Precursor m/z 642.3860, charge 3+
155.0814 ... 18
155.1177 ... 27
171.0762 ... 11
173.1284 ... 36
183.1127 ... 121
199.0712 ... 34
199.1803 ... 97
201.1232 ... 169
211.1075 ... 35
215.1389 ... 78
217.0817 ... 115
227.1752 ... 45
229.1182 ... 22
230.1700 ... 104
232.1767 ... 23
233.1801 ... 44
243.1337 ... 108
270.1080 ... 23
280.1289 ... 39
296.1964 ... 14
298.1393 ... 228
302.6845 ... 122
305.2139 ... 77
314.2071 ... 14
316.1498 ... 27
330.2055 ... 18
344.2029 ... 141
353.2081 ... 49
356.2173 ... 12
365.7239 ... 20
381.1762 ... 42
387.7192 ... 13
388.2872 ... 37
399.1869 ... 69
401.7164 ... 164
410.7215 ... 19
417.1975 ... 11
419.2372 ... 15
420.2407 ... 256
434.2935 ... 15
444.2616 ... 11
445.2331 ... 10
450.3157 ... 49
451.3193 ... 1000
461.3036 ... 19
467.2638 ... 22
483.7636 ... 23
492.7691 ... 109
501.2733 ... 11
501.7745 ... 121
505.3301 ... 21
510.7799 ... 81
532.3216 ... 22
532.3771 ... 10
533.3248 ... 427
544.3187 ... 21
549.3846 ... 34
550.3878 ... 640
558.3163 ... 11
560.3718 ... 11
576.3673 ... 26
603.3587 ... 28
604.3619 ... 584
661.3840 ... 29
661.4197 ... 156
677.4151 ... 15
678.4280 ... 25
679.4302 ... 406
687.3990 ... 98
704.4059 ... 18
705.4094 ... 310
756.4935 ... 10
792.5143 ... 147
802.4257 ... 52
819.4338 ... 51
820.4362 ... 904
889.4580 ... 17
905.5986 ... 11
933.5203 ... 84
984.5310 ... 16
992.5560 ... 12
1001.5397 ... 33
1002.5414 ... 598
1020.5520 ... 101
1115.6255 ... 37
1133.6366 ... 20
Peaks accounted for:
| m/z | ion |
|---|---|
| 451.3193 | y1 |
| 550.3878 | y2 |
| 679.4302 | y3 |
| 792.5143 | y4 |
| 905.5986 | y5 |
| 420.2407 | b1 |
| 533.3248 | b2 |
| 604.3619 | b3 |
| 705.4094 | b4 |
| 820.4362 | b5 |
| 933.5203 | b6 |
| 1020.5520 | b7 |
| 1133.6366 | b8 |
| 434.2935 | y1-NH3 |
| 532.3771 | y2-H2O |
| 661.4197 | y3-H2O |
| 687.3990 | b4-H2O |
| 802.4257 | b5-H2O |
| 1002.5414 | b7-H2O |
| 1115.6255 | b8-H2O |
| 505.3301 | a2 |
| 576.3673 | a3 |
| 677.4151 | a4 |
| 992.5560 | a7 |
| 173.1284 | internal LS-CO |
| 183.1127 | internal LS-H2O |
| 199.0712 | internal TD-H2O |
| 199.1803 | internal LI-CO |
| 201.1232 | internal LS |
| 215.1389 | internal IE-CO |
| 217.0817 | internal TD |
| 227.1752 | internal LI |
| 229.1182 | internal DL |
| 243.1337 | internal IE |
| 296.1964 | internal LSL-H2O |
| 298.1393 | internal DLS-H2O |
| 314.2071 | internal LSL |
| 316.1498 | internal DLS |
| 356.2173 | internal LIE |
| 417.1975 | internal TDLS |
| 305.2139 | intact tag |
First choice: [TMTpro]-DLATDLSLIEVK[TMTpro]
ID confidence: confident, 99%
Molecular formula: C74[13C]14H151N15[15N]4O27; Precursor mass error: -0.8 ppm; Cleavages seen: 11 of 11; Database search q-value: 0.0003; Species: Rattus norvegicus

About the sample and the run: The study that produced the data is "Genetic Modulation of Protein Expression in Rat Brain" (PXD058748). This sample is of Rattus norvegicus origin. Conditions of this sample: material: whole brain. The peptides come from proteins digested with trypsin. These are HCD spectra acquired on Orbitrap Fusion.